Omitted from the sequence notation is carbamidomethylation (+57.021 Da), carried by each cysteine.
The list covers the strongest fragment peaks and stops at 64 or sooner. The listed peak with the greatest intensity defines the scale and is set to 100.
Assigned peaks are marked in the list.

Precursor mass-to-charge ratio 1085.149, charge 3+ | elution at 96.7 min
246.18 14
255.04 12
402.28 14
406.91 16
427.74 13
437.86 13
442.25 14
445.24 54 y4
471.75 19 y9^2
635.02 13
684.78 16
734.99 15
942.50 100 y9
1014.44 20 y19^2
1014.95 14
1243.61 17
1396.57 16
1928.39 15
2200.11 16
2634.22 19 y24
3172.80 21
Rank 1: QMEGSSFQFALYGEGYSEGQDPSQGKPNSK
ID confidence: 0.60
Other possibilities: -

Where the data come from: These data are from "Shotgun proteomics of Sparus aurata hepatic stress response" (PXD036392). Sample organism: Sparus aurata. Experimental condition: material: liver; trial: overcrowding; time: 54 days. The enzyme used for digestion was trypsin. Tandem mass spectra were obtained on Q Exactive.